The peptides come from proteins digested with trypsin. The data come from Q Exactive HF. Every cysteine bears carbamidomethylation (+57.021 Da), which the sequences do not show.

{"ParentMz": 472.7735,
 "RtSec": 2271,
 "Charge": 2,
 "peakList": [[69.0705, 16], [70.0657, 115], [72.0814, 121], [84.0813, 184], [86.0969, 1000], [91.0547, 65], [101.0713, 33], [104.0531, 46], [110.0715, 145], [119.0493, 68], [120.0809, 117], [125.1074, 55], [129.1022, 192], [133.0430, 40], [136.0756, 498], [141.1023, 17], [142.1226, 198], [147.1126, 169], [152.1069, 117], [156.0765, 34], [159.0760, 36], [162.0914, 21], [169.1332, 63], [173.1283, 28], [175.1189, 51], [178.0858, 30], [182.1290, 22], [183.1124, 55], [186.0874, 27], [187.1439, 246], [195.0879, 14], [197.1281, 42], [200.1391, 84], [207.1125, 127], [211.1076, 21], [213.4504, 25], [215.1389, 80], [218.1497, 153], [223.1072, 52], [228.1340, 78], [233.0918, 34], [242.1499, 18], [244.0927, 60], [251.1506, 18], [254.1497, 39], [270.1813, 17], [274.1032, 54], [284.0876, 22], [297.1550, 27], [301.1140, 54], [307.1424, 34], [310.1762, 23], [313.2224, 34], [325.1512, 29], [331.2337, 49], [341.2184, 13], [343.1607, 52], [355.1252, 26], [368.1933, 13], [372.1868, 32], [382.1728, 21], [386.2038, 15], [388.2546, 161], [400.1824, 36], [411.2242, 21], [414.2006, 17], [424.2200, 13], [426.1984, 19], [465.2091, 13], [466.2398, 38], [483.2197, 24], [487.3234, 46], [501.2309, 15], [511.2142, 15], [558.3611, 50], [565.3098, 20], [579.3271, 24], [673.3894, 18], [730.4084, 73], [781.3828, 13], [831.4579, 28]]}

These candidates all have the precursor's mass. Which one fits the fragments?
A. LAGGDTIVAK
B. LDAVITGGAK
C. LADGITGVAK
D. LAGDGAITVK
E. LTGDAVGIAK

Result: E, LTGDAVGIAK.

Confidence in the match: 99%
Peak labels: immonium V (72.0814) | immonium K-NH3 (84.0813) | immonium L/I (86.0969) | y1-H2O (129.1022) | y1 (147.1126) | a2 (187.1439) | b2-H2O (197.1281) | y2-H2O (200.1391) | b2 (215.1389) | y2 (218.1497) | int. AVG (228.1340) | int. GIA (242.1499) | int. GDA (244.0927) | b3-H2O (254.1497) | int. VGI (270.1813) | int. TGD (274.1032) | y3-H2O (313.2224) | y3 (331.2337) | int. AVGI (341.2184) | int. GDAV (343.1607) | y4 (388.2546) | y5 (487.3234) | y6 (558.3611) | y7 (673.3894) | y8 (730.4084) | y9 (831.4579)